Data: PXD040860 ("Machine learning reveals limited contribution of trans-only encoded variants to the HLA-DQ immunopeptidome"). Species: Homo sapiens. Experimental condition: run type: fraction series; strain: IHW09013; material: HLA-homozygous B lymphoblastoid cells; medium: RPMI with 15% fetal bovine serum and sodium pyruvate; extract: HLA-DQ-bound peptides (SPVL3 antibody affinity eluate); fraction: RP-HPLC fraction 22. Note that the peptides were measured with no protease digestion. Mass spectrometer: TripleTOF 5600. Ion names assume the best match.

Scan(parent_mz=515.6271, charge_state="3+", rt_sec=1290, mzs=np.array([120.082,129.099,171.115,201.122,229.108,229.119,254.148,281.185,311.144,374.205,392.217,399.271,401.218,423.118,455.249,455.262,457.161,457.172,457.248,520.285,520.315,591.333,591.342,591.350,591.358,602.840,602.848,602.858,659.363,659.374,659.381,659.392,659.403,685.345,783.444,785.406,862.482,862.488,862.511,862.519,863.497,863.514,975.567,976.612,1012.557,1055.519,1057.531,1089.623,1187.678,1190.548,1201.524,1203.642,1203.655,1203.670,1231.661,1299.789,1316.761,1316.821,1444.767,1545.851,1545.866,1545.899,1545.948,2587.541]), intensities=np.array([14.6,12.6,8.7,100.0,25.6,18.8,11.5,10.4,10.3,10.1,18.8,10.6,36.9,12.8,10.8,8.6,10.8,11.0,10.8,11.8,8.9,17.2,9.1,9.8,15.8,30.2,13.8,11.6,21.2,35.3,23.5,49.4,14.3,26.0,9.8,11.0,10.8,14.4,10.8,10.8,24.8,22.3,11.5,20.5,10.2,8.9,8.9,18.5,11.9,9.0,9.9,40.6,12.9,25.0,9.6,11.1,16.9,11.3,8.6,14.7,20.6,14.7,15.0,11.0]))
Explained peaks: a2+ at 201.12, b2+ at 229.12, y4-H2O+ at 374.21, y4+ at 392.22, int. LINN at 455.26, y5+ at 520.32, y6+ at 591.35, y9+ at 862.49, y10+ at 975.57, y11+ at 1089.62, y12+ at 1203.67, y13+ at 1316.76
Rank 1: DLINNLGTIAKSGTK [99%]
Formula: C66H117N19O23; Monoisotopic mass: 1543.8570 Da; Error: +1.6 ppm; Intensity explained: 24%; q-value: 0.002; Order not shown by the fragments: D1-L2, G7-I9, S12-K15